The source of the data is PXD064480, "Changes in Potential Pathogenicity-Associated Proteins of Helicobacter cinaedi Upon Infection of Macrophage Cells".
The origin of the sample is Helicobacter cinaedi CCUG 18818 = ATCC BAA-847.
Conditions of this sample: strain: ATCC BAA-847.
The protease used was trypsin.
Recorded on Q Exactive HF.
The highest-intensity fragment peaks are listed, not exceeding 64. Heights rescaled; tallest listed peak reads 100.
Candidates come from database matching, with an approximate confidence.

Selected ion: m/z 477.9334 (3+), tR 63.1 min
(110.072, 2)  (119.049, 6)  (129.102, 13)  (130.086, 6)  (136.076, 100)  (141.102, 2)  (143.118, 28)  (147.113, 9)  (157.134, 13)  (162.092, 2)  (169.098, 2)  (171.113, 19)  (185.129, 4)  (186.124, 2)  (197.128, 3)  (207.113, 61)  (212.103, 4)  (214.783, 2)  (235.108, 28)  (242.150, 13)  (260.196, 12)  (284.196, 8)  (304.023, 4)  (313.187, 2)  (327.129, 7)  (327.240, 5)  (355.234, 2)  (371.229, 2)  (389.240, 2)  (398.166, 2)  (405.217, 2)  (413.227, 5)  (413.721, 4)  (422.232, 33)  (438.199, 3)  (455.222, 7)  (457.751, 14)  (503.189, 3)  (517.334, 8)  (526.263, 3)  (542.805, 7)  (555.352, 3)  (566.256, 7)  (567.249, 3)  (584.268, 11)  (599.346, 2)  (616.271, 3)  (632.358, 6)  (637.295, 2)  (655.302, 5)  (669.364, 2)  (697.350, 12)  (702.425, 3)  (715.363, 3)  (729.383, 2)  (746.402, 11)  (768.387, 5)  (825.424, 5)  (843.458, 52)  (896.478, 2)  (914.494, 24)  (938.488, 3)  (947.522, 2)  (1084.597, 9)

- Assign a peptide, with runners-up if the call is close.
  YAIGIAPNDKELK [0.99]

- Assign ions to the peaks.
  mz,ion
129.102,y1-H2O
130.086,y1-NH3
136.076,imm Y
141.102,int. AP-CO
143.118,int. IG-CO
147.113,y1
157.134,int. AI-CO
169.098,int. AP
171.113,int. IG
185.129,int. AI
207.113,a2
212.103,int. PN
235.108,b2
242.150,int. AIG
260.196,y2
284.196,int. IGI
327.129,int. PND
355.234,int. AIGI
371.229,y3-H2O
389.240,y3
398.166,int. APND
405.217,b4
413.227,y7-H2O++
413.721,y7-NH3++
422.232,y7++
455.222,int. PNDK
457.751,y8++
517.334,y4
542.805,y10++
584.268,int. PNDKE
599.346,y11++
632.358,y5
697.350,int. PNDKEL
729.383,y6-NH3
746.402,y6
843.458,y7
896.478,y8-H2O
914.494,y8
1084.597,y10

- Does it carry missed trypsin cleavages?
  Yes, 1: after K10.

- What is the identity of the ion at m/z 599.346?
  Assignment for m/z 599.346: y11++, i.e. the last 11 residues (IGIAPNDKELK), charge 2+.